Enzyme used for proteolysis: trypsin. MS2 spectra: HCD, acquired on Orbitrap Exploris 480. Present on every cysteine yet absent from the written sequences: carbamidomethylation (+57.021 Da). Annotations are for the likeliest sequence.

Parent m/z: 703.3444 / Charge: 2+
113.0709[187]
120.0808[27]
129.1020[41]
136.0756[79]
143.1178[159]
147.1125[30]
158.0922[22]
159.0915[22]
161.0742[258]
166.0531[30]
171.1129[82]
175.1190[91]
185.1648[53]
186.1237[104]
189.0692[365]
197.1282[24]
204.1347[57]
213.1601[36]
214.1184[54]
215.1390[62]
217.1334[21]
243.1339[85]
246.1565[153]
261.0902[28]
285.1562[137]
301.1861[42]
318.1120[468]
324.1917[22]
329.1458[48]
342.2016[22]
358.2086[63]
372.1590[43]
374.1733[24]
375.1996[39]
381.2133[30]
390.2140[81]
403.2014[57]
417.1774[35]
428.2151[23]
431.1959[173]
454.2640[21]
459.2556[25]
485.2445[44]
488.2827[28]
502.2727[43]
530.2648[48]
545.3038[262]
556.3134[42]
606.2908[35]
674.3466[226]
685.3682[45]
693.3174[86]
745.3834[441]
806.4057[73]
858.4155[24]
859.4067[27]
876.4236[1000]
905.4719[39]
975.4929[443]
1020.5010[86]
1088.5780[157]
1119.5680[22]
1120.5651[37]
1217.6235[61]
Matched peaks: 876.4236 (y8), 318.1120 (b3), 975.4929 (y9), 745.3834 (y7), 189.0692 (b2), 545.3038 (y5), 161.0742 (a2), 674.3466 (y6), 431.1959 (b4), 1088.5780 (y10), 246.1565 (y2), 175.1190 (y1), 243.1339 (int. EL), 215.1390 (int. EL-CO), 1217.6235 (y11), 403.2014 (a4), 185.1648 (int. LV-CO), 530.2648 (b5), 502.2727 (a5), 375.1996 (y3), 213.1601 (int. LV), 488.2827 (y4), 261.0902 (int. ME), 374.1733 (int. MEL), 858.4155 (y8-H2O), 342.2016 (int. ELV), 324.1917 (int. ELV-H2O), 158.0922 (y1-NH3)
Peptide: GMELVMAEGLEAR
Est. probability: 99%
Modifications: none | Molecular formula: C58H100N16O20S2 | Explained intensity: 70% | Cleavages seen: 11 of 12 | Precursor neutral mass: 1404.674 Da
Probably co-isolated: GINVDVISSEWGK [z=2] - 147.1125 (y1), 171.1129 (b2), 204.1347 (y2), 285.1562 (b3), 390.2140 (y3), 606.2908 (y5), 693.3174 (y6), 806.4057 (y7), 905.4719 (y8), 1020.5010 (y9), 1119.5680 (y10)